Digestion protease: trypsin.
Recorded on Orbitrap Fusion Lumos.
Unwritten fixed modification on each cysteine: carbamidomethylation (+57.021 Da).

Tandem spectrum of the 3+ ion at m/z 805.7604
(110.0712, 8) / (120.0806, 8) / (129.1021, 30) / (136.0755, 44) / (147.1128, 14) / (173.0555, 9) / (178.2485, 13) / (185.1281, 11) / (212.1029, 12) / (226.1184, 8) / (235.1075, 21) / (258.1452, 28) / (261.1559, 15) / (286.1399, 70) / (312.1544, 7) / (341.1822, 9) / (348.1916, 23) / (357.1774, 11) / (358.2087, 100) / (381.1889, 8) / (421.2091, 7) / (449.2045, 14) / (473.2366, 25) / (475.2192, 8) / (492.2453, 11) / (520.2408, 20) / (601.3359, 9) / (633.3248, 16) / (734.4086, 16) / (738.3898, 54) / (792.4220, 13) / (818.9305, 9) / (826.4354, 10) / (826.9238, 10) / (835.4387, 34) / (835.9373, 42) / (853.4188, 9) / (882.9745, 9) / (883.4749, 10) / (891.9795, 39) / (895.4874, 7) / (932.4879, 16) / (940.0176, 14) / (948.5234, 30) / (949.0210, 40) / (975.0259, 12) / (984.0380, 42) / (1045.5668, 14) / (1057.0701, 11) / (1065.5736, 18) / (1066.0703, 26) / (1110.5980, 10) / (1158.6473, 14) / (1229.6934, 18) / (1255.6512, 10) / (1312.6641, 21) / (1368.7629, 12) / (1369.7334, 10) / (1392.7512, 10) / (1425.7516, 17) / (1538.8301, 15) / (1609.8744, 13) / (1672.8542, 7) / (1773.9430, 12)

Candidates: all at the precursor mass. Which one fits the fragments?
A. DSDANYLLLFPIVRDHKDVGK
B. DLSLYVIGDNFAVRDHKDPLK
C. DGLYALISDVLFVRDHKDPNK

Answer: C (DGLYALISDVLFVRDHKDPNK). In terms of matched b and y ions, the counts are 1 for A, 1 for B and 19 for C.

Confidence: secure, 99%
Peak assignments: Imm-H = 110.0712, Imm-F = 120.0806, y1-H2O = 129.1021, Imm-Y = 136.0755, y1 = 147.1128, b2 = 173.0555, internal-AL = 185.1281, internal-PN = 212.1029, internal-YA = 235.1075, a3 = 258.1452, y2 = 261.1559, b3 = 286.1399, y3-NH3 = 341.1822, internal-LYA = 348.1916, y3 = 358.2087, internal-DHK = 381.1889, a4 = 421.2091, b4 = 449.2045, y4 = 473.2366, a5 = 492.2453, b5 = 520.2408, y5 = 601.3359, b6 = 633.3248, y12²⁺ = 734.4086, y6 = 738.3898, y14-H2O²⁺ = 826.4354, y14-NH3²⁺ = 826.9238, y14²⁺ = 835.4387, y14²⁺ isotope = 835.9373, y7 = 853.4188, y15-H2O²⁺ = 882.9745, y15-NH3²⁺ = 883.4749, y15²⁺ = 891.9795, y16-NH3²⁺ = 940.0176, y16²⁺ = 948.5234, y16²⁺ isotope = 949.0210, y17-H2O²⁺ = 975.0259, y17²⁺ = 984.0380, y18²⁺ = 1065.5736, y18²⁺ isotope = 1066.0703, y10 = 1255.6512